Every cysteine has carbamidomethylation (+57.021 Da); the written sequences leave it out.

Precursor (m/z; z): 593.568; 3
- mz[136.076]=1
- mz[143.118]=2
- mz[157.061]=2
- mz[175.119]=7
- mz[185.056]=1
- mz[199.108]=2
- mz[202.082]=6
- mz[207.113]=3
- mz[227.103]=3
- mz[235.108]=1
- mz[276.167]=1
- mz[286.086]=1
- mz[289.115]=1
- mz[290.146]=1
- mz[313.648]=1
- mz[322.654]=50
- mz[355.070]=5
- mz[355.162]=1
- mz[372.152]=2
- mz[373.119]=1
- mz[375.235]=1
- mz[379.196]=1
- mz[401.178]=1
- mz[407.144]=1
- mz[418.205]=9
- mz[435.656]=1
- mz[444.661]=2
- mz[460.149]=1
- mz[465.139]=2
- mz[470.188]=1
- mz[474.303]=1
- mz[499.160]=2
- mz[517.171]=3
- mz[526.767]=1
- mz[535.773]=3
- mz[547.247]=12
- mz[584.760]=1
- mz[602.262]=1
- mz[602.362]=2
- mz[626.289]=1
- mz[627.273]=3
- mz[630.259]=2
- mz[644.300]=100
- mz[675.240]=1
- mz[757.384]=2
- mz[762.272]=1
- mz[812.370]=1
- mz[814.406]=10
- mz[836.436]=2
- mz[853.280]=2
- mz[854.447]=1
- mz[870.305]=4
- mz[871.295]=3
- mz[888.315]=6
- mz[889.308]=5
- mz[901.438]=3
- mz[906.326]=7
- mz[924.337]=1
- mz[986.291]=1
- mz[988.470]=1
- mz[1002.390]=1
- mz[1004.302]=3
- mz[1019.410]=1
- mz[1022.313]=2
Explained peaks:
175.119 → y1 +R
290.146 → y2 +D
418.205 → y3 +Q
547.247 → y4 +E
644.300 → y5 +P
322.654 → y5 2+
757.384 → y6 +L
379.196 → y6 2+
814.406 → y7 +G
901.438 → y8 +S
988.470 → y9 +S
202.082 → b2 +SN
289.115 → b3 +S
1022.313 → b10
401.178 → y3-NH3
626.289 → y5-H2O
627.273 → y5-NH3
313.648 → y5-H2O 2+
185.056 → b2-NH3
372.152 → b4-H3PO4
924.337 → b10-H3PO4
1004.302 → b10-H2O
199.108 → int. PE-CO
227.103 → int. PE
355.162 → int. PEQ
470.188 → int. PEQD
Assignment: SNST(+79.97)SSM(+15.99)SSGLPEQDR, uncertain, 45%; else SNSTS(+79.97)SM(+15.99)SSGLPEQDR, outside chance, 25%; else SNSTSS(+79.97)M(+15.99)SSGLPEQDR, outside chance, 20%
The site of the modification is ambiguous.

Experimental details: Reanalysis of public phosphoproteomics data to estimate false localisation rate of phosphosites using a non-modifiable decoy amino acid (alanine, leucine, glycine, glutamate, aspartate, proline). These runs are a synthetic phosphopeptide library dataset with known phosphosites, used as an answer key to compare decoy-based, model-based and answer-key FLR estimates across search pipelines. Synthetic phosphopeptide library pools acquired with HCD fragmentation and Orbitrap detection on an Orbitrap Fusion; searched with TPP, MaxQuant, Mascot/ptmRS and PEAKS with decoy amino acid phosphorylation. Sample conditions: run type: standard; material: synthetic phosphopeptide library; library pool: 2. No biological sample was used; the peptides were synthesised.